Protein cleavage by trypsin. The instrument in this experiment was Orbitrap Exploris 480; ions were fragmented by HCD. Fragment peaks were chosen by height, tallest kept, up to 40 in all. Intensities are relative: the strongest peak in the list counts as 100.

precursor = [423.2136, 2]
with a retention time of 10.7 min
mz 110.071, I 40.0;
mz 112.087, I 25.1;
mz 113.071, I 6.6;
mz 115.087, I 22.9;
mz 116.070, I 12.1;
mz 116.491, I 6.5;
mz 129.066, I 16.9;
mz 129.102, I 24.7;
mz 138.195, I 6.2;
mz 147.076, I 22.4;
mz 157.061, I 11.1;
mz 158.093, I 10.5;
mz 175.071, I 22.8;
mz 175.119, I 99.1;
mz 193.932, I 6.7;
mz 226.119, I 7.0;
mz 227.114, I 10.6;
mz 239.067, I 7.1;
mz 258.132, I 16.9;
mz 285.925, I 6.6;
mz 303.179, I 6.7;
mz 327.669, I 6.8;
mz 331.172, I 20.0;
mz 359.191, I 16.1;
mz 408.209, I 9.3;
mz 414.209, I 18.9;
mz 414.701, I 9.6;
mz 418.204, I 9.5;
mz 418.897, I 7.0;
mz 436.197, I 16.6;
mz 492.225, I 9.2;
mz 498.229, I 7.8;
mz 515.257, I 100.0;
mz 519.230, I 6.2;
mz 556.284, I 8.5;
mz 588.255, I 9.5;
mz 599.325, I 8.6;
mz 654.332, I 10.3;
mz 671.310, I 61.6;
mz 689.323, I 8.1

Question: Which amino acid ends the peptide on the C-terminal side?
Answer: R = arginine.

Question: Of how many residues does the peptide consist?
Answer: 7 residues long.

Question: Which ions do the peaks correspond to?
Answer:
112.087,imm R-NH3
147.076,a2
157.061,b2-H2O
158.093,y1-NH3
175.071,b2
175.119,y1
226.119,int PQ
258.132,y4(2+)
303.179,a3
327.669,y5-NH3(2+)
331.172,b3
414.209,parent-H2O(2+)
414.701,parent-NH3(2+)
418.204,y3
498.229,y4-NH3
515.257,y4
556.284,b5
654.332,y5-NH3
671.310,b6

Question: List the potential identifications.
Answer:
1. SSRPQDR - 0.98

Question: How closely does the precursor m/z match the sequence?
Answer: Calculated m/z 423.2148 implies an error of -2.9 ppm.

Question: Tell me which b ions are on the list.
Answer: b2, b3, b5 and b6.